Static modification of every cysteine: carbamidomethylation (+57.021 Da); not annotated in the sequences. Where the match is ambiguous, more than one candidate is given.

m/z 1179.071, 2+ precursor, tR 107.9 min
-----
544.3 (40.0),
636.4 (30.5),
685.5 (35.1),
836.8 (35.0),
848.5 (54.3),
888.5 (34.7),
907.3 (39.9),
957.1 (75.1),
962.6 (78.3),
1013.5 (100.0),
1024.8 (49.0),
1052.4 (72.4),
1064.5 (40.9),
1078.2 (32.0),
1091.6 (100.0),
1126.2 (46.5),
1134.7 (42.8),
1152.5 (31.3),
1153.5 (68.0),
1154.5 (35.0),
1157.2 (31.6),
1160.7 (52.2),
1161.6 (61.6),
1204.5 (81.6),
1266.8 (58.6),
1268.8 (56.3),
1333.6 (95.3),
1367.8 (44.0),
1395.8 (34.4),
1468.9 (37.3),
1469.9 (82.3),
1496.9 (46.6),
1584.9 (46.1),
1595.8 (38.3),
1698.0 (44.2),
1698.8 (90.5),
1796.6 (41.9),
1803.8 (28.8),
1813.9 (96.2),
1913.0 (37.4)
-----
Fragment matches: 685.5: y6, 848.5: y7 +Y, 962.6: y8 +N, 1091.6: y9 +E, 1204.5: y10 +L, 1333.6: y11 +E, 1469.9: y12 +K[Label:13C(6)15N(2)], 1584.9: y13 +D, 1698.8: y14 +N, 1813.9: y15 +D, 907.3: y15^2+, 1913.0: y16 +V, 957.1: y16^2+, 1013.5: y17^2+ +I, 1078.2: y18^2+ +E, 544.3: b5, 888.5: b8 +DND, 1153.5: b10 +K[Label:13C(6)15N(2)]E, 1266.8: b11 +L, 1395.8: b12 +E, 1803.8: b15 +NYM, 1154.5: b10 iso1
Proposed peptide: AMEIVDNDK[Label:13C(6)15N(2)]ELENYMTQAVK[Label:13C(6)15N(2)] 0.99
Matched intensity: 63% | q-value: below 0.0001 | From protein: Carbamoyl phosphate synthase large chain (carB, A6QGA4) | Position in protein: 716-735 | Observed mass: 2356.127 Da | Order taken from the database: A1-M2, T16-K20

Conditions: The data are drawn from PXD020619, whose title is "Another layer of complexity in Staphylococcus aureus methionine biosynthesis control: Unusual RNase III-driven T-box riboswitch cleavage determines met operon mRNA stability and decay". organism=Staphylococcus aureus subsp. aureus str. Newman. Proteolytic enzyme: trypsin. Fragment ions were generated by CID. Low-resolution MS/MS; allow 0.5 m/z on fragment masses.